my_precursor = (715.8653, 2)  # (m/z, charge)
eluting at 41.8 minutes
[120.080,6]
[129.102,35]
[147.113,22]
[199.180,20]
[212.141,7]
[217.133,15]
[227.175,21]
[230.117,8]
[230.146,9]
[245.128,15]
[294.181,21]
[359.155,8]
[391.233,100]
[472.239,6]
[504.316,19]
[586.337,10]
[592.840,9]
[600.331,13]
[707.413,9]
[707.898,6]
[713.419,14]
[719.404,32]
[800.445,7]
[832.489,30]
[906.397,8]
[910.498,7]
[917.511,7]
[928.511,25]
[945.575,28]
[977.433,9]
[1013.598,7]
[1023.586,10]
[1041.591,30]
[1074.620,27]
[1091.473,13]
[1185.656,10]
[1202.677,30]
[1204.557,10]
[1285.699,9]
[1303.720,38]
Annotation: 147.11 -> y1 +K | 586.34 -> y5 | 906.40 -> y7 +C[Carbamidomethyl]C[Carbamidomethyl] | 977.43 -> y8 +A | 1091.47 -> y9 +N | 1204.56 -> y10 +L | 227.18 -> b2 +IL | 129.10 -> y1-H2O | 199.18 -> a2
First choice: ILLNAC[Carbamidomethyl]C[Carbamidomethyl]PGWVK
Reliability: 99%
Also possible: none in contention
Mods: carbamidomethylation on C6 and carbamidomethylation on C7 | Theoretical neutral mass: 1429.7210 Da | Error: -3.5 ppm | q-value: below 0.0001 | From protein: Carbonyl reductase (NADPH) (CBR3, Q0VC97) | Measured neutral mass: 1429.716 Da | Order taken from the database: P8-V11

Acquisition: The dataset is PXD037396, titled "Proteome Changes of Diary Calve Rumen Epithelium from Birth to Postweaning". organism=Bos taurus. Digestion protease: trypsin. The instrument in this experiment was Q Exactive HF; ions were fragmented by HCD.